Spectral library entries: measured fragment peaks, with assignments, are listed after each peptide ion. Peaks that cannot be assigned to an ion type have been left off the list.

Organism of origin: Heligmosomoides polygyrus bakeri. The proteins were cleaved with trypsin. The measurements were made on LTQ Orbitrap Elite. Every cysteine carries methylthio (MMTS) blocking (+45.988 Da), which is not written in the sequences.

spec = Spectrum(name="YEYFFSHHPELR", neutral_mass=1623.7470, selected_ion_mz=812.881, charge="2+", peak_list={514.299: (1.000, "y4"), 666.829: (0.708, "y10^2"), 293.113: (0.681, "b2"), 651.358: (0.573, "y5"), 875.449: (0.538, "y7"), 1022.517: (0.511, "y8"), 456.177: (0.373, "b3"), 288.203: (0.354, "y2"), 585.297: (0.347, "y9^2"), 788.417: (0.338, "y6"), 136.075: (0.301, "Imm-Y"), 1169.584: (0.283, "y9"), 265.118: (0.280, "a2"), 1111.463: (0.261, "b8"), 731.350: (0.223, "y11^2"), 511.763: (0.207, "y8^2"), 1332.647: (0.202, "y10"), 803.873: (0.193, "precursor-H2O^2"), 175.119: (0.154, "y1"), 1083.468: (0.152, "a8"), 974.404: (0.133, "b7"), 946.409: (0.101, "a7"), 603.247: (0.090, "b4"), 283.145: (0.087, "internal YF-CO"), 311.139: (0.084, "internal YF"), 1337.553: (0.081, "b10"), 956.394: (0.081, "b7-H2O"), 575.250: (0.081, "a4"), 440.182: (0.059, "internal EYF"), 657.821: (0.044, "y10-H2O^2"), 110.071: (0.042, "Imm-H"), 417.246: (0.040, "y3"), 120.080: (0.038, "Imm-F"), 587.249: (0.035, "internal EYFF"), 1450.641: (0.035, "b11")})
Match confidence: confident, 99%